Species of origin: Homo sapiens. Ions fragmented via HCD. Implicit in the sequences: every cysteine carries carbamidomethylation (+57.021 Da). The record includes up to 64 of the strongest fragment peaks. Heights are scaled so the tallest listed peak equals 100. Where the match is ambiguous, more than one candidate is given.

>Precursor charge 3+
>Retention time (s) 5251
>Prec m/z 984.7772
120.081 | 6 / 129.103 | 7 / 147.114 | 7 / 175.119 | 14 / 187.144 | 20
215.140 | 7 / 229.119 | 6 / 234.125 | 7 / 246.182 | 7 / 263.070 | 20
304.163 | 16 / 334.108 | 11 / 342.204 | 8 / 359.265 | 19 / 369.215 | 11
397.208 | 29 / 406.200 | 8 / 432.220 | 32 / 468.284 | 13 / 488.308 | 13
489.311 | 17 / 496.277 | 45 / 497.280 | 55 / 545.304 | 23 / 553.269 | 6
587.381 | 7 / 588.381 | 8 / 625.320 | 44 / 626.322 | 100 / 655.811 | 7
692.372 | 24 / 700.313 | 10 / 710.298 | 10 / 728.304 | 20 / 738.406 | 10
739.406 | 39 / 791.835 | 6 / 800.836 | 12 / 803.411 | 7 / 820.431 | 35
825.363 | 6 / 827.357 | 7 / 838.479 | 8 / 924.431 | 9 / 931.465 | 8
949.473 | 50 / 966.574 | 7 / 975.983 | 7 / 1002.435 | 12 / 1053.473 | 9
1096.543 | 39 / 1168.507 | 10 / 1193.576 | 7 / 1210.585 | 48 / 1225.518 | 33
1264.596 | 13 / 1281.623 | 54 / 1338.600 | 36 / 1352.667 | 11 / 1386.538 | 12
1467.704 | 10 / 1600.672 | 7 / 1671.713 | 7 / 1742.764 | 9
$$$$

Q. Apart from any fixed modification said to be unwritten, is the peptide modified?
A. Yes - oxidation on M13.

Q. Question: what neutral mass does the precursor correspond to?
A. The expression (m/z − 1.00728) × 3 evaluates to 2951.310 Da.

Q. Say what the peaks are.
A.
y1 +R	175.119
y2 +E	304.163
y3 +Q	432.220
y4 +L	545.304
y5 +F	692.372
y6 +Q	820.431
y7 +E	949.473
y8 +F	1096.543
y9 +N	1210.585
y10 +A	1281.623
y11 +A	1352.667
y12 +D	1467.704
b2 +TL	215.140
b6	728.304
b7 +P	825.363
b8 +V	924.431
b9 +E	1053.473
b10 +D	1168.507
b11 +G	1225.518
b12 +I	1338.600
b14 +M(+15.99)D	1600.672
b14²⁺	800.836
b15 +A	1671.713
b16 +A	1742.764
b18²⁺ +NF	1002.435
y6-NH3	803.411
y7-H2O	931.465
y9-NH3	1193.576
y10-NH3	1264.596
b6-H2O	710.298
b14-H2O²⁺	791.835
b15-H2O²⁺	827.357
a2	187.144
a6	700.313
internal LD	229.119
internal M(+15.99)D	263.070
internal M(+15.99)DA	334.108
immonium F	120.081

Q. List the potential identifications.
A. TLDCTHPVEDGIM(+15.99)DAANFEQFLQER (confidence 99%)

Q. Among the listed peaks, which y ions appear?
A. y1, y2, y3, y4, y5, y6, y7, y8, y9, y10, y11 and y12.

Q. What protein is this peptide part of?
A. Large ribosomal subunit protein eL22 (RPL22, P35268), residues 22 to 46.